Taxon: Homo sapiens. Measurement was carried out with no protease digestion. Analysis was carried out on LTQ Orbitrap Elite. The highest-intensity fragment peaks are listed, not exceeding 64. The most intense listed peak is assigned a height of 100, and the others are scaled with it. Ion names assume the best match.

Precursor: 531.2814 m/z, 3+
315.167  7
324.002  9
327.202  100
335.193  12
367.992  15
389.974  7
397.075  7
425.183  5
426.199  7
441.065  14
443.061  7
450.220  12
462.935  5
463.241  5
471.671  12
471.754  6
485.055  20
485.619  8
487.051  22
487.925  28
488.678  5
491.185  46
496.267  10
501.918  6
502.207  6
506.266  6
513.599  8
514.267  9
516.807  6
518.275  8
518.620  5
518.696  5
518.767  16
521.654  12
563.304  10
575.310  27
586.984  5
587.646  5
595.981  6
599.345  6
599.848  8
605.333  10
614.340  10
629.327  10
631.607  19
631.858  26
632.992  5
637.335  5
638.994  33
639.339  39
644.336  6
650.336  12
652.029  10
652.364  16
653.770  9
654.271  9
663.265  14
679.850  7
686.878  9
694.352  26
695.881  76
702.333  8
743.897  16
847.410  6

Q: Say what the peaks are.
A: 335.193 -> y3+ +TKS; 450.220 -> y4+ +D; 563.304 -> y5+ +L; 650.336 -> y6+ +S; 518.767 -> y9++ +RET; 575.310 -> y10++ +I; 639.339 -> y11++ +Q; 695.881 -> y12++ +L; 315.167 -> b3+ +SNL; 471.754 -> b8++; 629.327 -> b11++ +SLD; 679.850 -> b12++ +T; 743.897 -> b13++ +K; 686.878 -> y12-H2O++; 426.199 -> b4-NH3+; 463.241 -> b8-NH3++; 506.266 -> b9-H2O++

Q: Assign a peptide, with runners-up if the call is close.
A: SNLQIRETSLDTKS
Assignment confidence: 99%

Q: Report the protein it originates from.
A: Glial fibrillary acidic protein (GFAP, P14136), residues 385 to 398.

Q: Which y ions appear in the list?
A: y3, y4, y5, y6, y9, y10, y11 and y12.

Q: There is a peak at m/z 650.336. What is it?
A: m/z 650.336: y6+, the last 6 residues (SLDTKS), charge 1+.